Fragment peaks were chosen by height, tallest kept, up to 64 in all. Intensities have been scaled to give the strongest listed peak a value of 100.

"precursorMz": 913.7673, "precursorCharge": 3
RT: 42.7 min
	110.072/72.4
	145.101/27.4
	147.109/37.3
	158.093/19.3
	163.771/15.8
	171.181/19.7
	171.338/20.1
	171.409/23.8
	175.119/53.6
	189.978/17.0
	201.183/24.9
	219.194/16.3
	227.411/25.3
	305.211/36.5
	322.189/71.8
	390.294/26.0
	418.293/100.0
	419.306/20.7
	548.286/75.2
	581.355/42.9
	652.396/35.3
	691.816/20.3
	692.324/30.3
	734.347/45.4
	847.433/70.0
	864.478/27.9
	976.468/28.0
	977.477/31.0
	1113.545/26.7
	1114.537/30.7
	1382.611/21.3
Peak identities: 175.119 (y1 +R) | 322.189 (y2 +F) | 548.286 (y4 +PE) | 734.347 (y6 +GE) | 847.433 (y7 +L) | 976.468 (y8 +E) | 1113.545 (y9 +H) | 1382.611 (y12 +PGD) | 691.816 (y12^2) | 418.293 (b1 +[iTRAQ8plex]-I) | 581.355 (b2 +Y) | 652.396 (b3 +A) | 158.093 (y1-NH3) | 864.478 (b5-CH4SO) | 110.072 (imm(H)) | 305.211 (intact tag) | 692.324 (y12^2 iso1) | 977.477 (y8 iso1)
Peptide matches:
1) [iTRAQ8plex]-IYAM[Oxidation]EISDNPGDHELGEPEFR, confident
Modified residues: an iTRAQ 8-plex tag on the N-terminus and oxidation on M4
Monoisotopic mass: 2738.2801 Da
Mass error: +0.0 ppm
Bond coverage: 11 of 20
Precursor neutral mass: 2738.280 Da
Residues the ladder does not order: M4-N9, P10-D12, G16-E17, P18-E19

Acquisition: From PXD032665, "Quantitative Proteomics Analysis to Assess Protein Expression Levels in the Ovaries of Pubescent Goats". Sample from Capra hircus. Sample details: strain: Anhui white goat; material: ovary; itraq mix: prepubertal and pubertal ovaries. Peptides were generated by digestion with trypsin. Data acquired on Q Exactive HF.